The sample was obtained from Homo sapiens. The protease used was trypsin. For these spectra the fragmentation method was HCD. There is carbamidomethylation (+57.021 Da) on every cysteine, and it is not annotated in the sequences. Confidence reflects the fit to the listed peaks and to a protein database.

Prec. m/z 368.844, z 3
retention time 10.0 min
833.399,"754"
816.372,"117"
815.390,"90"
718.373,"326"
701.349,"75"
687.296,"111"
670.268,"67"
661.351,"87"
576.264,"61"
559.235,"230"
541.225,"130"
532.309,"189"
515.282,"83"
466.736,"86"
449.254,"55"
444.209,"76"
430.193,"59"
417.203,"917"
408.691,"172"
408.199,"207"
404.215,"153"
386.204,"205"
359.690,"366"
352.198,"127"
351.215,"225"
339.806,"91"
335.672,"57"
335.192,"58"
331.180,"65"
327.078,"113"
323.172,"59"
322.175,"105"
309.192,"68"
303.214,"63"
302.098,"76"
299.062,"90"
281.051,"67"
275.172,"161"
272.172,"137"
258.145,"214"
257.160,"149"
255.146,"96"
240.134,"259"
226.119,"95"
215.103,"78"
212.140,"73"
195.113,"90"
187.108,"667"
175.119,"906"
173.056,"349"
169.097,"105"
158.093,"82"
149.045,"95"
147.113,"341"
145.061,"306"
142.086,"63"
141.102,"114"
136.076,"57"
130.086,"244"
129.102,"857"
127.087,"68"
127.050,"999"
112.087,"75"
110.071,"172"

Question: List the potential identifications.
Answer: GDVN(+0.98)GEKEQK
ID confidence: 0.99

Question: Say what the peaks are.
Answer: 147.113 = y1+; 275.172 = y2+; 404.215 = y3+; 532.309 = y4+; 661.351 = y5+; 331.180 = y5++; 718.373 = y6+; 359.690 = y6++; 833.399 = y7+; 417.203 = y7++; 466.736 = y8++; 173.056 = b2+; 129.102 = y1-H2O+; 130.086 = y1-NH3+; 257.160 = y2-H2O+; 258.145 = y2-NH3+; 386.204 = y3-H2O+; 515.282 = y4-NH3+; 322.175 = y5-H2O++; 701.349 = y6-NH3+; 815.390 = y7-H2O+; 816.372 = y7-NH3+; 408.199 = y7-H2O++; 408.691 = y7-NH3++; 145.061 = a2+; 187.108 = int. DV-CO; 215.103 = int. DV; 302.098 = int. N(+0.98)GE; 430.193 = int. N(+0.98)GEK; 444.209 = int. GEKE

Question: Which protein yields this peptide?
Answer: Epididymal secretory glutathione peroxidase (GPX5, O75715), residues 138 to 147; it is shared, with other genes numbering 2.

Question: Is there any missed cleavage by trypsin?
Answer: 1 altogether: after K7.